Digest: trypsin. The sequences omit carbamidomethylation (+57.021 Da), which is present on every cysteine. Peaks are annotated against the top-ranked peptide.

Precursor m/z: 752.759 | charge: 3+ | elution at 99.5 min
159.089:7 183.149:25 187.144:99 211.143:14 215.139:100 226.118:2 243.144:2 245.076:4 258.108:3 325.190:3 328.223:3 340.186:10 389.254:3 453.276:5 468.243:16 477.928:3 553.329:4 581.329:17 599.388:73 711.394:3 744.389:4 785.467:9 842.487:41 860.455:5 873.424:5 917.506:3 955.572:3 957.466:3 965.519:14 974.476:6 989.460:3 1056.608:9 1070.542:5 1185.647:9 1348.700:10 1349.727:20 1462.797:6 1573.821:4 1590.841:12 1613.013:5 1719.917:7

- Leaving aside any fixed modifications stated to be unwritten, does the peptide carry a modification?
  Negative.

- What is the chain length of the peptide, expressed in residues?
  19 residues in total.

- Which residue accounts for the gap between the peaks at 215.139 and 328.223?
  Measured gap 113.084 versus residue mass 113.084: a match to leucine or isoleucine (L/I).

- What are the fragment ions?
  389.254 y3, 599.388 y5, 785.467 y6, 842.487 y7, 955.572 y8, 1056.608 y9, 215.139 b2, 328.223 b3, 187.144 a2, 183.149 IP-CO internal, 211.143 IP internal, 243.144 NK internal, 258.108 EQ internal, 340.186 PIE internal, 468.243 PIEQ internal, 581.329 PIEQL internal, 744.389 PIEQLY internal, 159.089 imm. W

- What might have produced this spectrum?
  TLIPIEQLYETIGWPLNKK
ID confidence: 99%

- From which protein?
  Eukaryotic translation initiation factor 2 subunit alpha (SMACR_00938, A0A8S8ZPQ3), residues 119 to 137.

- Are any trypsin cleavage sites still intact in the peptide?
  The enzyme failed to cut after K18, giving a count of 1.

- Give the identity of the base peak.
  The m/z 215.139 peak is b2, meaning the first 2 residues (TL), charge 1+.